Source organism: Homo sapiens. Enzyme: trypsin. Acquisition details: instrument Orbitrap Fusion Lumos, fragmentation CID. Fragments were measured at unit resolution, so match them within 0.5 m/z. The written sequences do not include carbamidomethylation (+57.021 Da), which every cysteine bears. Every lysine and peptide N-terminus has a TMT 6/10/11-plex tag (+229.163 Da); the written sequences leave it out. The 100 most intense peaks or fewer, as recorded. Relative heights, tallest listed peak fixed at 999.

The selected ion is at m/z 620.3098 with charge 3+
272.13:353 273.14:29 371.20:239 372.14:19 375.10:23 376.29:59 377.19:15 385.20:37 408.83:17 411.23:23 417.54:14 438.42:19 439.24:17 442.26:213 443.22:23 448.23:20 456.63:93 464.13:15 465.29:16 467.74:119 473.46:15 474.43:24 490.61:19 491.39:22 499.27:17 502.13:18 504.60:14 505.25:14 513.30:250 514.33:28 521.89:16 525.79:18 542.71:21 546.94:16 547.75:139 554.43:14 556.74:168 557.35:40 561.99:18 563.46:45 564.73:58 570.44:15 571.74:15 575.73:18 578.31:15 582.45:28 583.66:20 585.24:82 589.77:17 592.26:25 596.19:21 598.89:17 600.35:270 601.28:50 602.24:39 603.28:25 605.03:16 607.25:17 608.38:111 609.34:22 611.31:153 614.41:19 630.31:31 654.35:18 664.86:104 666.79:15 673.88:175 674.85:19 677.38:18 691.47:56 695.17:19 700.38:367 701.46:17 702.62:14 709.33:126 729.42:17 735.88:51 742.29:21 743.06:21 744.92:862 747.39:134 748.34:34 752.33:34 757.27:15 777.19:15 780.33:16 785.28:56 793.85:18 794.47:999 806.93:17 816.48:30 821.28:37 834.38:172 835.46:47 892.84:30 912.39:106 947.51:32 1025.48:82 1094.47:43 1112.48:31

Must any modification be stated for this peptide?
Nope.

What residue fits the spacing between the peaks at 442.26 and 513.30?
Taking the difference yields 71.04, in agreement with alanine (A), residue mass 71.04.

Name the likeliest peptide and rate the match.
AFCSGCLSFSAAVPR (confidence 0.99)

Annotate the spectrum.
272.13 -> y2; 371.20 -> y3; 372.14 -> y3 iso1; 442.26 -> y4; 443.22 -> y4 iso1; 448.23 -> b2; 474.43 -> y9^2; 513.30 -> y5; 514.33 -> y5 iso1; 547.75 -> b8-H2O^2; 556.74 -> b8^2; 600.35 -> y6; 601.28 -> y6 iso1; 608.38 -> b3; 609.34 -> b3 iso1; 630.31 -> b9^2; 664.86 -> b10-H2O^2; 673.88 -> b10^2; 700.38 -> b11-H2O^2; 709.33 -> b11^2; 744.92 -> b12^2; 747.39 -> y7; 748.34 -> y7 iso1; 752.33 -> b5; 794.47 -> b13^2; 834.38 -> y8; 835.46 -> y8 iso1; 912.39 -> b6; 947.51 -> y9; 1025.48 -> b7; 1094.47 -> b8-H2O; 1112.48 -> b8

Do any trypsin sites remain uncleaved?
Zero missed sites.

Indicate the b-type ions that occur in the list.
b2, b3, b5, b6, b7, b8, b9, b10, b11, b12 and b13.